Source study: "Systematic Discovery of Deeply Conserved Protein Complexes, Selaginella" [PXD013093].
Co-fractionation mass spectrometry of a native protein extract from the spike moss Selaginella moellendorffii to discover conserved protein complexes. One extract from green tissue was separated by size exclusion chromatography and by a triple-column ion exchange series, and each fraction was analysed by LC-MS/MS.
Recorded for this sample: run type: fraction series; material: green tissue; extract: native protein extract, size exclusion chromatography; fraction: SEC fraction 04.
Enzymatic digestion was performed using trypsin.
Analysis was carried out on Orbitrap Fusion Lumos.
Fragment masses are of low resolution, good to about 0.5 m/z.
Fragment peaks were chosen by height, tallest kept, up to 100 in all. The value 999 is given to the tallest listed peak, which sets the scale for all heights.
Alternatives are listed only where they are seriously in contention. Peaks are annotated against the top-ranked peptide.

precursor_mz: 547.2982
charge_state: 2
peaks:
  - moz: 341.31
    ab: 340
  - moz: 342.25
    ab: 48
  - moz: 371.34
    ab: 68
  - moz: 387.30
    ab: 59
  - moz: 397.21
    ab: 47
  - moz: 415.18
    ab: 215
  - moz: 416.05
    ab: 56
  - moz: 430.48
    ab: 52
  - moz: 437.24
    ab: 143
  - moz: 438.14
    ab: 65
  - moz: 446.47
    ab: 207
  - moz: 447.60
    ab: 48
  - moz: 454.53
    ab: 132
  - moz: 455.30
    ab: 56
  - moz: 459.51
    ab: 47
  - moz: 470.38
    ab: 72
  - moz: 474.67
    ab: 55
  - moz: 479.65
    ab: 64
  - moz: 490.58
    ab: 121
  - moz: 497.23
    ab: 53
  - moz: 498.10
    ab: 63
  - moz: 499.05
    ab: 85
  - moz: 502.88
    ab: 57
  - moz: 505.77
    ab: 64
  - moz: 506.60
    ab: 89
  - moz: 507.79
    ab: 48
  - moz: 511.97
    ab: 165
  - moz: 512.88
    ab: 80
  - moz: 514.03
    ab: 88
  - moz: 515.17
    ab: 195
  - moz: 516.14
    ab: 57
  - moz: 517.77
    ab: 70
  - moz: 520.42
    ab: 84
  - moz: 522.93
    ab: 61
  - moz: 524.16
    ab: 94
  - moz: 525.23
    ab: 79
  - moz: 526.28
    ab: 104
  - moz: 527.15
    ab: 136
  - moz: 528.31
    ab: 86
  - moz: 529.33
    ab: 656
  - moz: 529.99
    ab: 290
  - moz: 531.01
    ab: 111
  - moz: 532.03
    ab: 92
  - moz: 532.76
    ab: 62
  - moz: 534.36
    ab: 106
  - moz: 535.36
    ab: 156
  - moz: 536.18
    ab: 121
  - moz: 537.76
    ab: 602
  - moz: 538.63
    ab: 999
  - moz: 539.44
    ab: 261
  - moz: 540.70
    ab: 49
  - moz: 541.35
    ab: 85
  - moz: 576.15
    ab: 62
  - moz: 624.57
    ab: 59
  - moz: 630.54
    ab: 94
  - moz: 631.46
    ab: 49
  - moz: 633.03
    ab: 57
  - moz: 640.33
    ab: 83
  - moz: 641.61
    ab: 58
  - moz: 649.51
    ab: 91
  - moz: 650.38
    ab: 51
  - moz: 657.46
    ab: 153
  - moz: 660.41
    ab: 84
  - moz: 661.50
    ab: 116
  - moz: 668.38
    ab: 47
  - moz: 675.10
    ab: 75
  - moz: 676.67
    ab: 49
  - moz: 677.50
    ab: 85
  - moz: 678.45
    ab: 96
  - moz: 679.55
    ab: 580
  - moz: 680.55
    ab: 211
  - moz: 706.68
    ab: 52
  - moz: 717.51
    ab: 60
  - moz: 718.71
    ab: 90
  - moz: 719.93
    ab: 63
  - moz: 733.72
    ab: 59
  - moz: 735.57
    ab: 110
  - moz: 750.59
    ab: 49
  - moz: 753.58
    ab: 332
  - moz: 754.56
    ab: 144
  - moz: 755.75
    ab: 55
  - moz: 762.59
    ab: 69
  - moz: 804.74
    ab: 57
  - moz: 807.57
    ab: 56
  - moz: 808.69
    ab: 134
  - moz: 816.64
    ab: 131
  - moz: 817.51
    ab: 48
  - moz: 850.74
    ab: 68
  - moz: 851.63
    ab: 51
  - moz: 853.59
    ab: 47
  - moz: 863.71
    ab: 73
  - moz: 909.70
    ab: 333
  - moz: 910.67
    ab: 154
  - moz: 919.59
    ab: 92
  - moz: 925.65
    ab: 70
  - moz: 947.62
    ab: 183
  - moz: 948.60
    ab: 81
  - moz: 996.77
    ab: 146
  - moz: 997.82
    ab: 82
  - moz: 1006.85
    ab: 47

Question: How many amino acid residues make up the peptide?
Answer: Residues: 10.

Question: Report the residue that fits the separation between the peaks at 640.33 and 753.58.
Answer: The gap is 113.25, which matches leucine or isoleucine (L/I), residue mass 113.08.

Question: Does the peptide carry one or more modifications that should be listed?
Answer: The answer is no.

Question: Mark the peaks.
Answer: 341.31 (y3) | 454.53 (y4) | 679.55 (y6) | 808.69 (y7) | 909.70 (y8) | 996.77 (y9) | 499.05 (y9++) | 415.18 (b4) | 640.33 (b6) | 753.58 (b7) | 947.62 (b9) | 735.57 (b7-H2O) | 387.30 (a4) | 538.63 (precursor-H2O++) | 416.05 (b4 iso1) | 680.55 (y6 iso1) | 754.56 (b7 iso1) | 910.67 (y8 iso1) | 948.60 (b9 iso1) | 997.82 (y9 iso1)

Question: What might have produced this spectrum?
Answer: PSTEPQLPPK
P(correct): 99%

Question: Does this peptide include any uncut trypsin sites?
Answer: No missed sites.

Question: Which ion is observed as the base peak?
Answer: At m/z 538.63: precursor-H2O++, corresponding to the whole peptide after loss of water.

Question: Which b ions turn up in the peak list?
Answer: b4, b6, b7 and b9.